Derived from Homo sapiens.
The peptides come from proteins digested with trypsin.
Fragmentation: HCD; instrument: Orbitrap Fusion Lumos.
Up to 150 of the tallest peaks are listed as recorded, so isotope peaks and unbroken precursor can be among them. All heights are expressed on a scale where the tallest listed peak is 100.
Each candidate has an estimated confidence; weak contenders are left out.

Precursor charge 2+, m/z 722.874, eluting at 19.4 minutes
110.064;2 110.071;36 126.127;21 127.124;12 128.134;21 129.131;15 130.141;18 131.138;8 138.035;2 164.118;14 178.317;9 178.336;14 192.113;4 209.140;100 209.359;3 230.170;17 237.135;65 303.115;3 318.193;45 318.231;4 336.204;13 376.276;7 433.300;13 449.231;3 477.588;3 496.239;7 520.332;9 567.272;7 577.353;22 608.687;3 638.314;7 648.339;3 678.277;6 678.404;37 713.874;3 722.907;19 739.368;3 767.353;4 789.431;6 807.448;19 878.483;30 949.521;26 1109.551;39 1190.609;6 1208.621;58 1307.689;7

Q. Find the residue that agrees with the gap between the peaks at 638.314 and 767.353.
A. The two peaks differ by 129.039; this matches glutamate (E), residue mass 129.043.

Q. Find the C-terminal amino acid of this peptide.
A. K, lysine.

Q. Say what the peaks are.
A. 376.276 y1 +K[TMT6plex] | 433.300 y2 +G | 520.332 y3 +S | 577.353 y4 +G | 678.404 y5 +T | 807.448 y6 +E | 878.483 y7 +A | 949.521 y8 +A | 1109.551 y9 +C[Carbamidomethyl] | 1208.621 y10 +V | 1307.689 y11 +V | 237.135 b2 +HV | 336.204 b3 +V | 496.239 b4 +C[Carbamidomethyl] | 567.272 b5 +A | 638.314 b6 +A | 767.353 b7 +E | 789.431 y6-H2O | 1190.609 y10-H2O | 318.193 b3-H2O | 209.140 a2 | 713.874 prec-H2O^2+ | 303.115 int(C[Carbamidomethyl]AA) | 110.071 H immonium | 230.170 cleaved tag | 126.127 reporter | 127.124 reporter | 128.134 reporter | 129.131 reporter | 130.141 reporter | 131.138 reporter

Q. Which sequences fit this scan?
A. HVVC[Carbamidomethyl]AAETGSGK[TMT6plex]
Confidence: 0.99
Alternative assignments: n/a

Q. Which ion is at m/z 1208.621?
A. The identity of the m/z 1208.621 peak is y10: the last 10 residues (VCAAETGSGK), charge 1+.